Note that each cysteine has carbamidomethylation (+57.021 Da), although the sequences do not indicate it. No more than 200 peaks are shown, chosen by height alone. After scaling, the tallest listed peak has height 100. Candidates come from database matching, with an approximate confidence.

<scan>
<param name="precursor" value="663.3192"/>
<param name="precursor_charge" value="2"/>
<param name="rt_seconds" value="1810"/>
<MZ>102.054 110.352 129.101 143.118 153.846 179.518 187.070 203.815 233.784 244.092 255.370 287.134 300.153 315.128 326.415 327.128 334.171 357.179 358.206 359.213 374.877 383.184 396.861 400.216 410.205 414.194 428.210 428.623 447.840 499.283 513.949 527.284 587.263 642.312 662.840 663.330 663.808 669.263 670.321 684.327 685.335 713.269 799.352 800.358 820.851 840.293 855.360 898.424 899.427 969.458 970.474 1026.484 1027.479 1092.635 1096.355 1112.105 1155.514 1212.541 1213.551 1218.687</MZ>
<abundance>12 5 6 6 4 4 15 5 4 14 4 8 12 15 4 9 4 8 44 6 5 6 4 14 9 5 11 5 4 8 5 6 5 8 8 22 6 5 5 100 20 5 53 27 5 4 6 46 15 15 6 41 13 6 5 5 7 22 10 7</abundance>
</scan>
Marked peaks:
mz,ion
358.206,y(3)+ +PNK
684.327,y(6)+ +PND
799.352,y(7)+ +D
898.424,y(8)+ +V
969.458,y(9)+ +A
1026.484,y(10)+ +G
1155.514,y(11)+ +E
1212.541,y(12)+ +G
300.153,b(3)+ +LGE
357.179,b(4)+ +G
428.210,b(5)+ +A
527.284,b(6)+ +V
642.312,b(7)+ +D
129.101,y(1)-H2O+
410.205,b(5)-H2O+
143.118,a(2)+
400.216,a(5)+
499.283,a(6)+
187.070,int GE
244.092,int GEG
315.128,int GEGA
327.128,int DPN
102.054,imm. E
359.213,y(3)+ isotope
685.335,y(6)+ isotope
800.358,y(7)+ isotope
899.427,y(8)+ isotope
1027.479,y(10)+ isotope
1213.551,y(12)+ isotope
Ranking:
- LGEGAVDPNDPNK (prob. 99%)
Chemical formula: C55H88N16O22; Monoisotopic mass: 1324.6259 Da; Precursor mass error: -1.6 ppm; Share of listed intensity explained: 77%; Source protein: Ras GTPase-activating-like protein IQGAP2 (IQGAP2, Q13576); Position in protein: 1254-1266; Taxon: Homo sapiens; Order not shown by the fragments: P8-D10, P11-K13

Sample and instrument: Biological source: Homo sapiens. Fragmented using HCD.